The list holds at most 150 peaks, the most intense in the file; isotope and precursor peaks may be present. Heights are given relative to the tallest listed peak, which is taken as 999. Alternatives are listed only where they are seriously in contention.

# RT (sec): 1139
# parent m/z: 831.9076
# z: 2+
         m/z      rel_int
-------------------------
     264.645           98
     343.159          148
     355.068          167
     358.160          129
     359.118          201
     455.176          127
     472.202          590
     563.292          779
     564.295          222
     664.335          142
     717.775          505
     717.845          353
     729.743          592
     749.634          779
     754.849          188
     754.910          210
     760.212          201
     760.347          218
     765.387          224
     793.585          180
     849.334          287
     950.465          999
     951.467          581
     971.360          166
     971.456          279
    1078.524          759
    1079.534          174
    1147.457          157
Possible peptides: {"INDEIQGQTTPQYR": 0.99}
Modified residues: none
Elemental formula: C70H111N21O26
Monoisotopic mass: 1661.8009 Da
Precursor mass error: -0.2 ppm
Intensity explained: 54%
Bonds covered: 7 of 13
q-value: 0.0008
Source protein: Kinase, NAK (SS50377_16937, V6LG59)
Protein positions: 183-196
Neutral mass: 1661.801 Da
Fragment annotation: 343.159 b3, 358.160 internal DEI, 359.118 internal NDE, 455.176 b4-17, 472.202 b4, 563.292 y4, 564.295 y4 isotope, 664.335 y5, 765.387 y6, 950.465 y8, 951.467 y8 isotope, 1078.524 y9, 1079.534 y9 isotope

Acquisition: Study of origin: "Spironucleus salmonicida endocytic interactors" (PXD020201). Source organism: Spironucleus salmonicida. Recorded for this sample: extract: native anti-HA co-immunoprecipitation eluate. enzyme=trypsin. Spectrometer: Orbitrap Fusion Lumos.